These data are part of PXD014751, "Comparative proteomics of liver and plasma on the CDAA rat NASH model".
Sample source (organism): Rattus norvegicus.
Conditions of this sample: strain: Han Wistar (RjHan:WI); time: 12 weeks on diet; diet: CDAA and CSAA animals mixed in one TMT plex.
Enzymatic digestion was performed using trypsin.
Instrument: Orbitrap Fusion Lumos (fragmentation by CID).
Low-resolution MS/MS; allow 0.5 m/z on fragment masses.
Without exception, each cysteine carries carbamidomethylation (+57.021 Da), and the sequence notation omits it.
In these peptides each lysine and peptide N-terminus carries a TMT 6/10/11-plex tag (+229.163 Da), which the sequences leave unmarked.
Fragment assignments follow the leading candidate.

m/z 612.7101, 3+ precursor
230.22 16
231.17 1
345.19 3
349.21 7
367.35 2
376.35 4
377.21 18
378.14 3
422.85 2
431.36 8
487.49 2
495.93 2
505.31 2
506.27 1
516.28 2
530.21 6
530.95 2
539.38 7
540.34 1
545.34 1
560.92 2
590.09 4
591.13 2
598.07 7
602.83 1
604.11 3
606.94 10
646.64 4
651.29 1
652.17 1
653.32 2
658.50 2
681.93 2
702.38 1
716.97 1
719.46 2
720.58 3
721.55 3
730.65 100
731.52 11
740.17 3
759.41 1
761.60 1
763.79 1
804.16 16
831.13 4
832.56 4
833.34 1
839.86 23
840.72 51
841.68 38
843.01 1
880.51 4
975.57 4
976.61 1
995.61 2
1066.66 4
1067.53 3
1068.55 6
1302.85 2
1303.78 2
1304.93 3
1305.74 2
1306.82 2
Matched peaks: 349.21 -> a1+; 376.35 -> y1+; 377.21 -> b1+; 378.14 -> b1+ iso1; 431.36 -> y3++ or y7+++; 495.93 -> y4++; 539.38 -> y5++; 590.09 -> y6++; 606.94 -> precursor-H2O+++; 646.64 -> y7++; 658.50 -> b4+; 681.93 -> y8++; 721.55 -> y9-H2O++; 730.65 -> y9++; 975.57 -> b7+; 976.61 -> b7+ iso1
What it could be:
* FPALTSEQKK	very strong
Chemical formula: C76[13C]12H145N16[15N]3O22; Calculated mass: 1835.1125 Da; Error: -2.2 ppm; Explained intensity: 42%; Backbone bonds with an ion: 8 of 9; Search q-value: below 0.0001; Species: Rattus norvegicus; Observed mass: 1835.108 Da; Order taken from the database: Q8-K9